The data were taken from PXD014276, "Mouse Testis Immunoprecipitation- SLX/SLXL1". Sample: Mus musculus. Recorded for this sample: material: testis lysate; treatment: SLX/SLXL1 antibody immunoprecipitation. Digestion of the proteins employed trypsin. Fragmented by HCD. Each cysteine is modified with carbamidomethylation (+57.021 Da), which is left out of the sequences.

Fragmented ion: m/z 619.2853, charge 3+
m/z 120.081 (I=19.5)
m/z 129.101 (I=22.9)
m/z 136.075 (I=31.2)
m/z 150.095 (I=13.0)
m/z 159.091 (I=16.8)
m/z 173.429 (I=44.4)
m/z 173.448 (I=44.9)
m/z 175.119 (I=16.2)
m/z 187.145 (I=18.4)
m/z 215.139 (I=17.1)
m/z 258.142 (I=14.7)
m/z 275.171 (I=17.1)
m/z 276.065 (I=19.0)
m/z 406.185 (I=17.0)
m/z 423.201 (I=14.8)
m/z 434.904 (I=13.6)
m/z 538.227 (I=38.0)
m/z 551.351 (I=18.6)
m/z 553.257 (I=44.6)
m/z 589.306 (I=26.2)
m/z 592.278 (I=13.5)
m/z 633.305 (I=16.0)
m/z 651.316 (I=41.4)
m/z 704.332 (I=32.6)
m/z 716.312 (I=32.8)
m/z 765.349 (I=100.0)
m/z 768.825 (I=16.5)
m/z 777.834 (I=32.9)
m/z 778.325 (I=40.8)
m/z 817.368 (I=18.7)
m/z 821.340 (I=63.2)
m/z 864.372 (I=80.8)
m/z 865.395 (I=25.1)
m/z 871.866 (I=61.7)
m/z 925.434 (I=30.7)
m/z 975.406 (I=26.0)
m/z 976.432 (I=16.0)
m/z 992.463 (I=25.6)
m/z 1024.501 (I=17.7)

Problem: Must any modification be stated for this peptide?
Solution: None to report.

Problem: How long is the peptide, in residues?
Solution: A total of 15 residues.

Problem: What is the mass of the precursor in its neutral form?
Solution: 1854.834 Da, from (m/z − 1.00728) × 3.

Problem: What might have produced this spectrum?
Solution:
  DGLHDLNVQCDWQQK, probability 0.99

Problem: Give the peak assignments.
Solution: {"y2": 275.17, "y4": 589.31, "y5": 704.33, "y6": 864.37, "b4": 423.20, "b5": 538.23, "b6": 651.32, "b7": 765.35, "b9": 992.46, "y1-H2O": 129.10, "y7-NH3": 975.41, "b6-H2O": 633.31, "a3": 258.14, "imm. W": 159.09}